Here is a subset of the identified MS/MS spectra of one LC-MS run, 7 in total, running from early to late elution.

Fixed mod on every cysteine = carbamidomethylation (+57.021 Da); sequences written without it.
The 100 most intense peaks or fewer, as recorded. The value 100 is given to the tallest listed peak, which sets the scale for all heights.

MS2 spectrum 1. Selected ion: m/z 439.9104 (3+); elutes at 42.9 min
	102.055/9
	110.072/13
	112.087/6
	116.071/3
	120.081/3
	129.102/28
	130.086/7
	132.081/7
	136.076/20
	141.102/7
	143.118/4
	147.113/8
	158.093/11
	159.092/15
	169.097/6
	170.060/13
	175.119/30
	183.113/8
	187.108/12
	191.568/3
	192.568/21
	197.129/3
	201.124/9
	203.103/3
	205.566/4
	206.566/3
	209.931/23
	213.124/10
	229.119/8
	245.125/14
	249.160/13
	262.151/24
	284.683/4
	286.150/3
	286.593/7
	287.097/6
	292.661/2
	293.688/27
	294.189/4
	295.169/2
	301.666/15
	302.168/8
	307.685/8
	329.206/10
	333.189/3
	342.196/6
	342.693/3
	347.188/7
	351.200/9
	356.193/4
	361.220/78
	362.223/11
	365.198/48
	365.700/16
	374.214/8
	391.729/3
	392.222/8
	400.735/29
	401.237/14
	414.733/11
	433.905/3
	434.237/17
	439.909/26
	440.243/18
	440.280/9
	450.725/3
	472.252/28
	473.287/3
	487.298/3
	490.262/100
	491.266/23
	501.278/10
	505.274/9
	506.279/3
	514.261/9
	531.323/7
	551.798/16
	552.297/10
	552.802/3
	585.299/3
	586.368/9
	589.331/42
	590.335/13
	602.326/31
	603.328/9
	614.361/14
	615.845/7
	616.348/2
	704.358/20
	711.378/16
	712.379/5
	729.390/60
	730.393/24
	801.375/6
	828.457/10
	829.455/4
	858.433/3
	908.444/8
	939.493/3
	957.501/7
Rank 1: SKRELDVEVSR
Confidence: near certain, 99%
Monoisotopic mass: 1316.7048 Da; Explained intensity: 63%
Fragment annotation: 175.119: y1, 262.151: y2, 361.220: y3, 490.262: y4, 589.331: y5, 295.169: y5^2+, 704.358: y6, 551.798: y9^2+, 615.845: y10^2+, 501.278: b4, 614.361: b5, 307.685: b5^2+, 729.390: b6, 365.198: b6^2+, 828.457: b7, 414.733: b7^2+, 957.501: b8, 158.093: y1-NH3, 245.125: y2-NH3, 472.252: y4-H2O, 711.378: b6-H2O, 356.193: b6-H2O^2+, 939.493: b8-H2O, 473.287: a4, 586.368: a5, 433.905: precursor-H2O^3+, 434.237: precursor-NH3^3+, 439.909: precursor^3+, 169.097: internal VS-H2O, 187.108: internal VS, 201.124: internal LD-CO, 229.119: internal LD, 286.150: internal RE, 514.261: internal RELD, 102.055: immonium E, 112.087: immonium R-NH3, 362.223: y3 isotope, 365.700: b6^2+ isotope, 440.243: precursor^3+ isotope, 491.266: y4 isotope, 552.297: y9^2+ isotope, 552.802: y9^2+ 2nd isotope, 590.335: y5 isotope, 616.348: y10^2+ isotope, 712.379: b6-H2O isotope, 730.393: b6 isotope, 829.455: b7 isotope

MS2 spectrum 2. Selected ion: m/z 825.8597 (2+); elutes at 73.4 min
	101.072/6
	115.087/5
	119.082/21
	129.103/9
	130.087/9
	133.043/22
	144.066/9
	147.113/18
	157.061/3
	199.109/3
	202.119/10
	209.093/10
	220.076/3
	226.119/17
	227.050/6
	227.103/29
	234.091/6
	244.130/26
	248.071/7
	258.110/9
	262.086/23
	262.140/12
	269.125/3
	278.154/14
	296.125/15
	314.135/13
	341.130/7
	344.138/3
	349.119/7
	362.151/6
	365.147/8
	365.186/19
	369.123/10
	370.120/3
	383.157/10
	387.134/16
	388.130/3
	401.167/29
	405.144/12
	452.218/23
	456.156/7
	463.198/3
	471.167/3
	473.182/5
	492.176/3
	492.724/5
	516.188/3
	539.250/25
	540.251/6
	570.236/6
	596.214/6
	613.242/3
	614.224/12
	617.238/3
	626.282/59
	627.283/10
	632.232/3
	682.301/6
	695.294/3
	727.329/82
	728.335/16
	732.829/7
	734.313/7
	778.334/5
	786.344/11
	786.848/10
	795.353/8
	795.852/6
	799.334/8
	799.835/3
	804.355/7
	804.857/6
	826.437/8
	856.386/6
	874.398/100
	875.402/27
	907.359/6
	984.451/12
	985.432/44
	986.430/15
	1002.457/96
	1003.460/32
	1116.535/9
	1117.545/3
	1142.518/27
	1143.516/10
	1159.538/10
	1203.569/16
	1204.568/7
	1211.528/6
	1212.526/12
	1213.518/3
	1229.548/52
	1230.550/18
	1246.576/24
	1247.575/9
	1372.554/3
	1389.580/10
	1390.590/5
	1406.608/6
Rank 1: (carb)-TTCSRQFTSSSSMK
Confidence: very likely, 90%
Monoisotopic mass: 1649.7138 Da; Explained intensity: 51%
Fragment annotation: 147.113: y1, 278.154: y2, 365.186: y3, 452.218: y4, 539.250: y5, 626.282: y6, 727.329: y7, 874.398: y8, 1002.457: y9, 129.103: y1-H2O, 130.087: y1-NH3, 856.386: y8-H2O, 984.451: y9-H2O, 985.432: y9-NH3, 492.724: y9-H2O^2+, 388.130: b3-H2O, 220.076: internal CS-CO, 234.091: internal TC-CO, 248.071: internal CS, 262.086: internal TC, 349.119: internal TCS, 101.072: immonium Q, 133.043: immonium C(cam), 540.251: y5 isotope, 627.283: y6 isotope, 728.335: y7 isotope, 875.402: y8 isotope, 986.430: y9-NH3 isotope, 1003.460: y9 isotope

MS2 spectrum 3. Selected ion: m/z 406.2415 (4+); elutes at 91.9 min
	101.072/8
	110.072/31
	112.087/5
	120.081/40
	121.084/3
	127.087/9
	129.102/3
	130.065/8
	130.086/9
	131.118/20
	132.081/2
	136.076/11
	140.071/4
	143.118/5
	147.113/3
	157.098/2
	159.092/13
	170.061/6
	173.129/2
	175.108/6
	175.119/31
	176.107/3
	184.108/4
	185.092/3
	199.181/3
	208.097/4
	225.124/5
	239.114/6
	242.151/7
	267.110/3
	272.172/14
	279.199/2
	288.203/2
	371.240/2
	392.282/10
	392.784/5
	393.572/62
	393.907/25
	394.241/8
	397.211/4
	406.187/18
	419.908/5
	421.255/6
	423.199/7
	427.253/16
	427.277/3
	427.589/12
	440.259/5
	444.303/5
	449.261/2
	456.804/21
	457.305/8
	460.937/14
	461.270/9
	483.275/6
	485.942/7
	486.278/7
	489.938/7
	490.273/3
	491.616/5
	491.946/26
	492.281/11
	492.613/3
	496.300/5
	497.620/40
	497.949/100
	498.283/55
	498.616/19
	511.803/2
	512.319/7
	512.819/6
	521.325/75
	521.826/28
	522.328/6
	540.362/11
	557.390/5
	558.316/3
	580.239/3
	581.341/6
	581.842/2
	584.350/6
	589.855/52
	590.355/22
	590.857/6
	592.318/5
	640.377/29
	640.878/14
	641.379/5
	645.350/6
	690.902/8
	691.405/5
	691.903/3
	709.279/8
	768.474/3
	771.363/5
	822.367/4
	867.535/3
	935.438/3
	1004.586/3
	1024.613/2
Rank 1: LQTTHEELLLLRR
Confidence: near certain, 99%
Monoisotopic mass: 1620.9311 Da; Explained intensity: 51%
Fragment annotation: 175.119: y1, 444.303: y3, 557.390: y4, 279.199: y4^2+, 392.282: y6^2+, 456.804: y7^2+, 521.325: y8^2+, 589.855: y9^2+, 393.572: y9^3+, 640.377: y10^2+, 427.253: y10^3+, 690.902: y11^2+, 460.937: y11^3+, 242.151: b2, 427.277: y3-NH3, 540.362: y4-NH3, 1024.613: y8-NH3, 512.319: y8-H2O^2+, 581.341: y9-NH3^2+, 225.124: b2-NH3, 822.367: b7-NH3, 239.114: internal TH, 267.110: internal HE, 101.072: immonium Q, 110.072: immonium H, 112.087: immonium R-NH3, 392.784: y6^2+ isotope, 393.907: y9^3+ isotope, 394.241: y9^3+ 2nd isotope, 427.589: y10^3+ isotope, 457.305: y7^2+ isotope, 461.270: y11^3+ isotope, 512.819: y8-H2O^2+ isotope, 521.826: y8^2+ isotope, 522.328: y8^2+ 2nd isotope, 581.842: y9-NH3^2+ isotope, 590.355: y9^2+ isotope, 590.857: y9^2+ 2nd isotope, 640.878: y10^2+ isotope, 641.379: y10^2+ 2nd isotope, 691.405: y11^2+ isotope, 691.903: y11^2+ 2nd isotope

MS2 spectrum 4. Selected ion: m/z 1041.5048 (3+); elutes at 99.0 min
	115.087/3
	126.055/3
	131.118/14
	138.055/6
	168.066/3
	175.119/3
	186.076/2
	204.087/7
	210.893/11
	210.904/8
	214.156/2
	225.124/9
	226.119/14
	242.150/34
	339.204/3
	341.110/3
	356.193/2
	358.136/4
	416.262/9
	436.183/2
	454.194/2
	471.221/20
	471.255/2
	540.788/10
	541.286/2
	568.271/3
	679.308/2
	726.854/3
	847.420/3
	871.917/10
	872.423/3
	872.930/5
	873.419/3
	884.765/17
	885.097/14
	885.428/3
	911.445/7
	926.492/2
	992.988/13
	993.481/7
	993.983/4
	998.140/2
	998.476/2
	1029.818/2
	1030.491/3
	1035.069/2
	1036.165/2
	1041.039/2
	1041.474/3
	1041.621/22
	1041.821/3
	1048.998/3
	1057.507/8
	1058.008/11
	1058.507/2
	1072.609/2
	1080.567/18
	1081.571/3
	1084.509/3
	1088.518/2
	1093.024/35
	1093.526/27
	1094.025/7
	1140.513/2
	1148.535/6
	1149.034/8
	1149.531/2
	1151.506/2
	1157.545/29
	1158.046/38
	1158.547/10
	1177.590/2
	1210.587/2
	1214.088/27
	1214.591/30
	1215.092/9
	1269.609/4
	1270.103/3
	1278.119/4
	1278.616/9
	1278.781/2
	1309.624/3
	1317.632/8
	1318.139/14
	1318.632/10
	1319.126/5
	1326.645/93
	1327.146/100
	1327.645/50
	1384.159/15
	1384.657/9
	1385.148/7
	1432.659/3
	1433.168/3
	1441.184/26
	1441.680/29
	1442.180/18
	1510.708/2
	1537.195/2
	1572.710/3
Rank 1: LQNDPQLEAEYQQLQEDHQRQDQLR
Confidence: near certain, 99%
Monoisotopic mass: 3121.4813 Da; Explained intensity: 82%
Fragment annotation: 175.119: y1, 416.262: y3, 1080.567: y8, 540.788: y8^2+, 726.854: y11^2+, 847.420: y13^2+, 911.445: y14^2+, 992.988: y15^2+, 1057.507: y16^2+, 1093.024: y17^2+, 1157.545: y18^2+, 1214.088: y19^2+, 1278.119: y20^2+, 1326.645: y21^2+, 1384.159: y22^2+, 1441.184: y23^2+, 242.150: b2, 356.193: b3, 471.221: b4, 568.271: b5, 1177.590: y9-H2O, 1048.998: y16-NH3^2+, 1084.509: y17-NH3^2+, 1148.535: y18-H2O^2+, 1269.609: y20-NH3^2+, 1317.632: y21-H2O^2+, 1432.659: y23-NH3^2+, 225.124: b2-NH3, 454.194: b4-NH3, 679.308: b6-NH3, 214.156: a2, 226.119: internal PQ, 339.204: internal PQL, 358.136: internal QND, 541.286: y8^2+ isotope, 993.481: y15^2+ isotope, 993.983: y15^2+ 2nd isotope, 1058.008: y16^2+ isotope, 1058.507: y16^2+ 2nd isotope, 1081.571: y8 isotope, 1093.526: y17^2+ isotope, 1094.025: y17^2+ 2nd isotope, 1149.034: y18-H2O^2+ isotope, 1149.531: y18-H2O^2+ 2nd isotope, 1158.046: y18^2+ isotope, 1158.547: y18^2+ 2nd isotope, 1214.591: y19^2+ isotope, 1215.092: y19^2+ 2nd isotope, 1270.103: y20-NH3^2+ isotope, 1278.616: y20^2+ isotope, 1318.139: y21-H2O^2+ isotope, 1318.632: y21-H2O^2+ 2nd isotope, 1319.126: y21-H2O^2+ 3rd isotope, 1327.146: y21^2+ isotope, 1327.645: y21^2+ 2nd isotope, 1384.657: y22^2+ isotope, 1385.148: y22^2+ 2nd isotope, 1433.168: y23-NH3^2+ isotope, 1441.680: y23^2+ isotope, 1442.180: y23^2+ 2nd isotope

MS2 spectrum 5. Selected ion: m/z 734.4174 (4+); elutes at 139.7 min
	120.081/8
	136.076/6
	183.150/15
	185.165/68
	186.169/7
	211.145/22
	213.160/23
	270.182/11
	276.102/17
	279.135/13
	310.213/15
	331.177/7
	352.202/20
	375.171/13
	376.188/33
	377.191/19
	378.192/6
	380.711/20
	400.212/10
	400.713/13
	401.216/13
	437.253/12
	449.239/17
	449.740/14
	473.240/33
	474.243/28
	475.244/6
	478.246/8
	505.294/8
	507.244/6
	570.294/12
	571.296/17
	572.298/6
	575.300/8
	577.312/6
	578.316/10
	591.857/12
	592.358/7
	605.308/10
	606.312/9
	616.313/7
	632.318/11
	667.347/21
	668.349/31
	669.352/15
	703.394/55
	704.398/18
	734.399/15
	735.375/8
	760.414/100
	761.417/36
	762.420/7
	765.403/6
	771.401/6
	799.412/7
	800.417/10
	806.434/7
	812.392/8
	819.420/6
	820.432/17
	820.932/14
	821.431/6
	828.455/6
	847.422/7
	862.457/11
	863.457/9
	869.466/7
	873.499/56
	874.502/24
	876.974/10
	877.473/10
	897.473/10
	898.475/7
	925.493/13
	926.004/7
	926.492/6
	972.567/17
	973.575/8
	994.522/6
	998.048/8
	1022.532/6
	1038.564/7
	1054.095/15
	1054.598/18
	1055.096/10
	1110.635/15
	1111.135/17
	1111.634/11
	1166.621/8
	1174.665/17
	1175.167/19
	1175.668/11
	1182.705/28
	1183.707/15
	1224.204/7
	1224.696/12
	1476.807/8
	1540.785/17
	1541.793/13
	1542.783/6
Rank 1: IVGAM(ox)VQIITYRDYLPLVLGPTAMRK
Confidence: near certain, 99%
Monoisotopic mass: 2933.6235 Da; Explained intensity: 58%
Fragment annotation: 505.294: y4, 703.394: y6, 352.202: y6^2+, 760.414: y7, 380.711: y7^2+, 873.499: y8, 437.253: y8^2+, 972.567: y9, 1182.705: y11, 591.857: y11^2+, 1054.095: y18^2+, 1110.635: y19^2+, 1174.665: y20^2+, 1224.204: y21^2+, 213.160: b2, 270.182: b3, 820.432: b14^2+, 876.974: b15^2+, 925.493: b16^2+, 185.165: a2, 183.150: internal LP-CO, 211.145: internal LP, 276.102: internal GAM(ox), 310.213: internal PLV, 375.171: internal M(ox)VQ, 136.076: immonium Y, 186.169: a2 isotope, 592.358: y11^2+ isotope, 704.398: y6 isotope, 761.417: y7 isotope, 762.420: y7 2nd isotope, 820.932: b14^2+ isotope, 821.431: b14^2+ 2nd isotope, 874.502: y8 isotope, 877.473: b15^2+ isotope, 973.575: y9 isotope, 1054.598: y18^2+ isotope, 1055.096: y18^2+ 2nd isotope, 1111.135: y19^2+ isotope, 1111.634: y19^2+ 2nd isotope, 1175.167: y20^2+ isotope, 1175.668: y20^2+ 2nd isotope, 1183.707: y11 isotope, 1224.696: y21^2+ isotope

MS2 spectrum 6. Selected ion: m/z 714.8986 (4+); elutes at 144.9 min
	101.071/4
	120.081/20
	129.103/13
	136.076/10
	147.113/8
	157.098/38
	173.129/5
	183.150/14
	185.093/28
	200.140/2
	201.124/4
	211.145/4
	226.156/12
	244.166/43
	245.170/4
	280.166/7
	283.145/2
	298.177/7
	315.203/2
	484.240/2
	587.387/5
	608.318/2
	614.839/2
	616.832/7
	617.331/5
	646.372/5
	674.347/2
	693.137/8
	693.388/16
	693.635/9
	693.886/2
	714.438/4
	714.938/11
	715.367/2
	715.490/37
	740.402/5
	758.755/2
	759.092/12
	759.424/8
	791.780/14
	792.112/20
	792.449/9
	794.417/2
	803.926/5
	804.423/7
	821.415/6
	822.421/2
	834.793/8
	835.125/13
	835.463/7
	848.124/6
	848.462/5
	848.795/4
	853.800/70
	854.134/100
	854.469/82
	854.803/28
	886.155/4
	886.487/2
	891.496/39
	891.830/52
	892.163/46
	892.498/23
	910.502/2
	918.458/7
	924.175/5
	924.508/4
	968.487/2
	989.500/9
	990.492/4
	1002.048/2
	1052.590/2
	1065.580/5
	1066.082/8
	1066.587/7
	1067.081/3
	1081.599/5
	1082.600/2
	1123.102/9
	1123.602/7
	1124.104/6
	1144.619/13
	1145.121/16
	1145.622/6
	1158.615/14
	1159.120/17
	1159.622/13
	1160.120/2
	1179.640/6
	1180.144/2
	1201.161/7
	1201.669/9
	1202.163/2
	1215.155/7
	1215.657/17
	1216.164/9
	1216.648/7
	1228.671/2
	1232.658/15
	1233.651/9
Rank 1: SPLGEVAIRDIVQFVPFRQFQNAPK
Confidence: near certain, 99%
Monoisotopic mass: 2855.5446 Da; Explained intensity: 69%
Fragment annotation: 147.113: y1, 244.166: y2, 315.203: y3, 1232.658: y10, 616.832: y10^2+, 803.926: y13^2+, 758.755: y19^3+, 791.780: y20^3+, 834.793: y21^3+, 853.800: y22^3+, 891.496: y23^3+, 693.137: y24^4+, 185.093: b2, 298.177: b3, 484.240: b5, 848.124: b22^3+, 129.103: y1-H2O, 226.156: y2-H2O, 608.318: y10-NH3^2+, 280.166: b3-H2O, 157.098: a2, 183.150: internal PL-CO, 211.145: internal PL, 101.071: immonium Q, 120.081: immonium F, 245.170: y2 isotope, 617.331: y10^2+ isotope, 693.388: y24^4+ isotope, 693.635: y24^4+ 2nd isotope, 693.886: y24^4+ 3rd isotope, 792.112: y20^3+ isotope, 792.449: y20^3+ 2nd isotope, 804.423: y13^2+ isotope, 835.125: y21^3+ isotope, 835.463: y21^3+ 2nd isotope, 848.462: b22^3+ isotope, 848.795: b22^3+ 2nd isotope, 854.134: y22^3+ isotope, 854.469: y22^3+ 2nd isotope, 854.803: y22^3+ 3rd isotope, 891.830: y23^3+ isotope, 892.163: y23^3+ 2nd isotope, 892.498: y23^3+ 3rd isotope, 1233.651: y10 isotope

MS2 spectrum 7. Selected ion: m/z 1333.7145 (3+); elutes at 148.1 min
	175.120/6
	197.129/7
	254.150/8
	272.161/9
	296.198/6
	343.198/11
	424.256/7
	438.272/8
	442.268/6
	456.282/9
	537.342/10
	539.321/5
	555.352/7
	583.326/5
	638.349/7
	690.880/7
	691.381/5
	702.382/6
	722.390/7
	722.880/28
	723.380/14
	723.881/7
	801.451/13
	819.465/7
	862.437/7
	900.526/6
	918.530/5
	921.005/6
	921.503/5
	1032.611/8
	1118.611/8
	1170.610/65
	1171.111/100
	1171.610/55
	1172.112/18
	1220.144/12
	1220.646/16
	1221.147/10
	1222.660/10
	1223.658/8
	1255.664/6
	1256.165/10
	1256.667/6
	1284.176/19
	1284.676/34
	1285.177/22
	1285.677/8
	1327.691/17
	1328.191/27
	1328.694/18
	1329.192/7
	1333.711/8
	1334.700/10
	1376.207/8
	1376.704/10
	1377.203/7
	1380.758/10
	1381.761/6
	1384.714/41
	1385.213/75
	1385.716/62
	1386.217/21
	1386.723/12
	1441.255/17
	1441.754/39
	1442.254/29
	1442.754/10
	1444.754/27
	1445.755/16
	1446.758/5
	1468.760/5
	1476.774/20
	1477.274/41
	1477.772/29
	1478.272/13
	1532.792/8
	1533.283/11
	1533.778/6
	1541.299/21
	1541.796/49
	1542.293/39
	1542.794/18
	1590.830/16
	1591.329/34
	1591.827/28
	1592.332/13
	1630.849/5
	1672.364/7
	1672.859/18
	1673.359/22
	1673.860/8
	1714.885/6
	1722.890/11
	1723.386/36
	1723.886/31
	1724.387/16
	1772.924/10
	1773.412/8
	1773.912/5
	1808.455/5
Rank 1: LGTLAVTYVEAINSGAVPCLENAVITLAQRENSAAVQR
Confidence: near certain, 99%
Monoisotopic mass: 3998.0895 Da; Explained intensity: 84%
Fragment annotation: 175.120: y1, 722.390: y13^2+, 921.005: y17^2+, 1170.610: y21^2+, 1220.144: y22^2+, 1255.664: y23^2+, 1284.176: y24^2+, 1327.691: y25^2+, 1384.714: y26^2+, 1441.255: y27^2+, 1476.774: y28^2+, 1541.299: y29^2+, 1590.830: y30^2+, 1672.364: y31^2+, 1722.890: y32^2+, 272.161: b3, 456.282: b5, 555.352: b6, 819.465: b8, 918.530: b9, 1118.611: b11, 1376.207: y26-NH3^2+, 1532.792: y29-NH3^2+, 254.150: b3-H2O, 438.272: b5-H2O, 537.342: b6-H2O, 801.451: b8-H2O, 900.526: b9-H2O, 1333.711: precursor^3+, 197.129: internal VP, 343.198: internal GTLA, 921.503: y17^2+ isotope, 1171.111: y21^2+ isotope, 1171.610: y21^2+ 2nd isotope, 1172.112: y21^2+ 3rd isotope, 1220.646: y22^2+ isotope, 1221.147: y22^2+ 2nd isotope, 1256.165: y23^2+ isotope, 1256.667: y23^2+ 2nd isotope, 1284.676: y24^2+ isotope, 1285.177: y24^2+ 2nd isotope, 1285.677: y24^2+ 3rd isotope, 1328.191: y25^2+ isotope, 1328.694: y25^2+ 2nd isotope, 1329.192: y25^2+ 3rd isotope, 1376.704: y26-NH3^2+ isotope, 1377.203: y26-NH3^2+ 2nd isotope, 1385.213: y26^2+ isotope, 1385.716: y26^2+ 2nd isotope, 1386.217: y26^2+ 3rd isotope, 1441.754: y27^2+ isotope, 1442.254: y27^2+ 2nd isotope, 1442.754: y27^2+ 3rd isotope, 1477.274: y28^2+ isotope, 1477.772: y28^2+ 2nd isotope, 1478.272: y28^2+ 3rd isotope, 1533.283: y29-NH3^2+ isotope, 1533.778: y29-NH3^2+ 2nd isotope, 1541.796: y29^2+ isotope, 1542.293: y29^2+ 2nd isotope, 1542.794: y29^2+ 3rd isotope, 1591.329: y30^2+ isotope, 1591.827: y30^2+ 2nd isotope, 1592.332: y30^2+ 3rd isotope, 1672.859: y31^2+ isotope, 1673.359: y31^2+ 2nd isotope, 1673.860: y31^2+ 3rd isotope, 1723.386: y32^2+ isotope, 1723.886: y32^2+ 2nd isotope, 1724.387: y32^2+ 3rd isotope

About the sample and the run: Organism of origin: Homo sapiens. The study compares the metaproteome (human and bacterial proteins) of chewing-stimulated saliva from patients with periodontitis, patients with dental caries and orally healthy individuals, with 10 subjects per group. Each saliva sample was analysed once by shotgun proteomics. Proteins were digested with trypsin. The experiment used HCD for fragmentation.